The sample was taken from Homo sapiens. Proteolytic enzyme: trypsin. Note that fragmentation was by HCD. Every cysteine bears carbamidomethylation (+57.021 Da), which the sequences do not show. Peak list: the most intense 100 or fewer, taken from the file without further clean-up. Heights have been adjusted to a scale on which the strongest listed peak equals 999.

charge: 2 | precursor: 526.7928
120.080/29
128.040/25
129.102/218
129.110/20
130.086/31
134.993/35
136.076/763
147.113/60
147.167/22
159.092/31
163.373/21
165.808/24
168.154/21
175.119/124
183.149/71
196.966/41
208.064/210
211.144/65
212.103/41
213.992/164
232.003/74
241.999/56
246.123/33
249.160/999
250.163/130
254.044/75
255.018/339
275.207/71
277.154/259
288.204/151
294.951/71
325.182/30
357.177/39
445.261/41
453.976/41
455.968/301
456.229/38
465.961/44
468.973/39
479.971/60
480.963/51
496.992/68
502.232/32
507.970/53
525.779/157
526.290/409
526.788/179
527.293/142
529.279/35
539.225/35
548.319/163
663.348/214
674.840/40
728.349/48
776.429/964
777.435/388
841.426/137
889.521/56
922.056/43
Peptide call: YILDSWKK (confidence 99%)
Modifications: none
Molecular formula: C51H77N11O13
Calculated mass: 1051.5702 Da
Precursor mass error: +0.8 ppm
Cleavages seen: 6 of 7
Neutral mass: 1051.571 Da
Peak labels: 129.102 = y1-H2O | 130.086 = y1-NH3 | 136.076 = immonium Y | 147.113 = y1 | 159.092 = immonium W | 249.160 = a2 | 250.163 = a2 isotope | 275.207 = y2 | 277.154 = b2 | 445.261 = y7²⁺ | 502.232 = internal LDSW | 548.319 = y4 | 663.348 = y5 | 776.429 = y6 | 777.435 = y6 isotope | 889.521 = y7